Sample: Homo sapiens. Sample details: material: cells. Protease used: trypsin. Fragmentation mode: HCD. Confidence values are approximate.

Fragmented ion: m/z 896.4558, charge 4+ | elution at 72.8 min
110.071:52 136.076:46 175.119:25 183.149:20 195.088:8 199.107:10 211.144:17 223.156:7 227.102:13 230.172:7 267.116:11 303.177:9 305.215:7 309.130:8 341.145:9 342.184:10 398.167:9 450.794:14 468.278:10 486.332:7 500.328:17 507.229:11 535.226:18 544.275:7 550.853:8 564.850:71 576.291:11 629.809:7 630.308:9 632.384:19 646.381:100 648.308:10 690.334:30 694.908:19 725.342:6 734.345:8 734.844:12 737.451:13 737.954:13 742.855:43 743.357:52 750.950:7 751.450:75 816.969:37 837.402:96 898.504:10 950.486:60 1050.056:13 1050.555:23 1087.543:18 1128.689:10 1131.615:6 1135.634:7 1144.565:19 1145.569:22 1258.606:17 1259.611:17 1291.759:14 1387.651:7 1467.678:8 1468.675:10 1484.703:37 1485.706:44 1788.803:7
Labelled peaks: 175.119 [y1], 303.177 [y2], 576.291 [y4], 690.334 [y5], 837.402 [y6], 950.486 [y7], 1087.543 [y8], 544.275 [y8++], 1144.565 [y9], 1258.606 [y10], 629.809 [y10++], 1387.651 [y11], 1484.703 [y12], 742.855 [y12++], 468.278 [b1], 450.794 [b2++], 500.328 [b3++], 1128.689 [b4], 564.850 [b4++], 1291.759 [b5], 646.381 [b5++], 694.908 [b6++], 751.450 [b7++], 816.969 [b8++], 898.504 [b9++], 1050.056 [b12++], 1467.678 [y12-NH3], 734.345 [y12-NH3++], 183.149 [PI-CO internal], 195.088 [GH internal], 199.107 [PE-CO internal], 211.144 [PI internal], 227.102 [PE internal], 309.130 [NGH internal], 341.145 [PEN internal], 342.184 [PIM internal], 398.167 [PENG internal], 535.226 [PENGH internal], 648.308 [PENGHI internal], 110.071 [imm H], 136.076 [imm Y], 305.215 [whole tag], 630.308 [y10++ isotope], 734.844 [y12-NH3++ isotope], 743.357 [y12++ isotope], 1050.555 [b12++ isotope], 1145.569 [y9 isotope], 1259.611 [y10 isotope], 1468.675 [y12-NH3 isotope], 1485.706 [y12 isotope]
First choice: (tmtpro)-YK(tmtpro)VEYPIMYSTDPENGHIFNC(cam)IQR
Reliability: 99%
Next best: n/a
Elemental formula: C149[13C]14H246N36[15N]4O46S2
Calculated monoisotopic mass: 3581.7932 Da
Share of listed intensity explained: 90%
Bond coverage: 20 of 23
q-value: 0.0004
Protein match: Glutathione S-transferase 3, mitochondrial (MGST3, O14880)
Location: 36-59